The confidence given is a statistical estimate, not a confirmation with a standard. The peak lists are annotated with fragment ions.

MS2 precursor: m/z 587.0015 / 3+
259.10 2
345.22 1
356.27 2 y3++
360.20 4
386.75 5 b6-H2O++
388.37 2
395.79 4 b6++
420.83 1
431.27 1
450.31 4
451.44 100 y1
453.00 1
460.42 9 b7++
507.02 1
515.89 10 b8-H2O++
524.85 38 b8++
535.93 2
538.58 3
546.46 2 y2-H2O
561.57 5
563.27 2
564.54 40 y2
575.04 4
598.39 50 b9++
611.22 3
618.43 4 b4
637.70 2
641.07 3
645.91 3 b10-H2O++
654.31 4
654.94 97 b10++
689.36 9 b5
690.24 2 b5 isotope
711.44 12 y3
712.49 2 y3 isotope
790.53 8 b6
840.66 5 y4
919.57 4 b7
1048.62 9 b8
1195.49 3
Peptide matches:
1. (+304.21)-NAGAATEEFIK(+304.21) [0.99]
Mods: a TMTpro tag on the N-terminus and a TMTpro tag on K11; Formula: C66[13C]14H129N15[15N]4O24; Error: +1.0 ppm; Backbone bonds with an ion: 7 of 10; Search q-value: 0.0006

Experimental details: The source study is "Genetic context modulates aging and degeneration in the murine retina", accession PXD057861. Derived from Mus musculus. Experimental condition: material: retina; mixed conditions: nine mouse strains at 4, 12 and 18 months, both sexes, plus pooled carrier channel. Enzyme used for proteolysis: trypsin. Instrument = Orbitrap Eclipse; fragmentation = CID. Fragments were measured at unit resolution, so match them within 0.5 m/z.